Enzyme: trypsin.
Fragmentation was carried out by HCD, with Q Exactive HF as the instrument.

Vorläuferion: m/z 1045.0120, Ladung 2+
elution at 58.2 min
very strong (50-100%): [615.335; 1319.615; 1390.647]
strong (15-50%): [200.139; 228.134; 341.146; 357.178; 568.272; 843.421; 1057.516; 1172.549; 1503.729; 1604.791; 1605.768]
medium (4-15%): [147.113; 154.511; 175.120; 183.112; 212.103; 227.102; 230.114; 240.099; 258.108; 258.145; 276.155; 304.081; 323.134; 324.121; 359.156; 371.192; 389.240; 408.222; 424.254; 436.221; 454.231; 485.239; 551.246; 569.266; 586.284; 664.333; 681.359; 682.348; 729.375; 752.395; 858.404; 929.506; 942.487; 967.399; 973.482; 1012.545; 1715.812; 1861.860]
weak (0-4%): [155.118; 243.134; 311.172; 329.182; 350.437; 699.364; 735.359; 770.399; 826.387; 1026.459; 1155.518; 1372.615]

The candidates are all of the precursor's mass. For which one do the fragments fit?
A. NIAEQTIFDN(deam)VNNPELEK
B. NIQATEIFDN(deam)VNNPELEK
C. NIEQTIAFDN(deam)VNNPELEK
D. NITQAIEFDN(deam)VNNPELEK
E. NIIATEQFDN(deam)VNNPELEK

C, peptide NIEQTIAFDN(deam)VNNPELEK. The b and y ions that match come to 13 for A, 13 for B, 20 for C, 14 for D and 13 for E.

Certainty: 99%
Peak identities:
  147.113 y1+
  200.139 a2+
  212.103 internal NP
  227.102 internal PE
  228.134 b2+
  230.114 internal QT
  240.099 internal EQ-H2O
  243.134 internal IE
  258.108 internal EQ
  258.145 y2-H2O+
  276.155 y2+
  323.134 internal NPE-H2O
  329.182 a3+
  341.146 internal NPE
  357.178 b3+
  359.156 internal EQT
  371.192 internal IEQ
  389.240 y3+
  454.231 internal NPEL
  485.239 b4+
  568.272 b5-H2O+
  569.266 b5-NH3+
  586.284 b5+
  615.335 y5+
  681.359 b6-H2O+
  682.348 b6-NH3+
  699.364 b6+
  729.375 y6+
  752.395 b7-H2O+
  770.399 b7+
  826.387 y7-NH3+
  843.421 y7+
  858.404 y15-NH3++
  942.487 y8+
  1057.516 y9+
  1155.518 y10-NH3+
  1172.549 y10+
  1319.615 y11+
  1390.647 y12+
  1503.729 y13+
  1604.791 y14+
  1715.812 y15-NH3+
  1861.860 y16+